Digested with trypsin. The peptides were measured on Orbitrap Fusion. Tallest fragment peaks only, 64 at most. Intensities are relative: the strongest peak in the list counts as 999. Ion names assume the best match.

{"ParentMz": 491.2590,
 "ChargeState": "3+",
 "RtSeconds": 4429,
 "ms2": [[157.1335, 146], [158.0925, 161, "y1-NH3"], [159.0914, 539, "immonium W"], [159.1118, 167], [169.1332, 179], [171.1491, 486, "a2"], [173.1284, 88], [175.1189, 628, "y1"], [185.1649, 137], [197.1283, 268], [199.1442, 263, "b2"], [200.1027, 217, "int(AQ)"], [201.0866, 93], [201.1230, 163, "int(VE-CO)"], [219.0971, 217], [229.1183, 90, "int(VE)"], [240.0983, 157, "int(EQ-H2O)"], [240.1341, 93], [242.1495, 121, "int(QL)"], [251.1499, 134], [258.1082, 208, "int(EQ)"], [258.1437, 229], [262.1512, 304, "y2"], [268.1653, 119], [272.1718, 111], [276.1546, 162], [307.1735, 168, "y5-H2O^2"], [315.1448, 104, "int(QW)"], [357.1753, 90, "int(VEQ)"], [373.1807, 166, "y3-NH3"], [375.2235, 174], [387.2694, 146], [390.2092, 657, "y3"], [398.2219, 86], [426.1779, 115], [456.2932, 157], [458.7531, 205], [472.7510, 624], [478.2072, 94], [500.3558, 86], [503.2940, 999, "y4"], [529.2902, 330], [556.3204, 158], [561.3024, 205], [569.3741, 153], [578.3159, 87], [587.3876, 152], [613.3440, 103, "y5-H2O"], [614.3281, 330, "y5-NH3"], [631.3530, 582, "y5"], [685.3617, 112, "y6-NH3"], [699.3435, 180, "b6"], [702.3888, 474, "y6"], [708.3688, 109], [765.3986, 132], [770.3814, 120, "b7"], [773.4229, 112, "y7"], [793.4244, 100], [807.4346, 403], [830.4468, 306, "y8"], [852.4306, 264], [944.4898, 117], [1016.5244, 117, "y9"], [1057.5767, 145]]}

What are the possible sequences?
{"VVEQWGAAQLQSR": "near certain, 99%"}

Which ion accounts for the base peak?
m/z: 503.2940 | Ion: y4 | Description: the last 4 residues (LQSR), charge 1+

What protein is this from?
Uncharacterized protein (SPO1514, Q5LTA0, Ruegeria pomeroyi), residues 270 to 282.

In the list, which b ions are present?
b2, b6 and b7.